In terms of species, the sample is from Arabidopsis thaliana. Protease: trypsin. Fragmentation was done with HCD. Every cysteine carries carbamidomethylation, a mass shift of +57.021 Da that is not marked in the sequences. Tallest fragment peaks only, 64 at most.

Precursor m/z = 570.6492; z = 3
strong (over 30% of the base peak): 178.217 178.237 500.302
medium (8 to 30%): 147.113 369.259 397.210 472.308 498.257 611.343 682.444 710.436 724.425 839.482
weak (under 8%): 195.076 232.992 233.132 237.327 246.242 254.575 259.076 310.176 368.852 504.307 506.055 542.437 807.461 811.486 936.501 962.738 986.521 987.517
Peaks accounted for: y1 +K (147.113); y2 +Y (310.176); y3 +S (397.210); y4 +T (498.257); y5 +L (611.343); y6 +I (724.425); b3 +RVI (369.259); b4 +M (500.302); b6 +PL (710.436); b7 +E (839.482); b8 +M[+15.9949] (986.521); y7-CH4SO (807.461); y8-CH4SO (936.501); a4 (472.308); a6 (682.444); a7 (811.486); b8 iso1 (987.517)
ID: RVIMPLEM[+15.9949]ILTSYK, very strong, 99%
Chemical formula: C77H132N18O21S2; Bond coverage: 10 of 13; Residues whose order the peaks leave open: R1-I3, P5-L6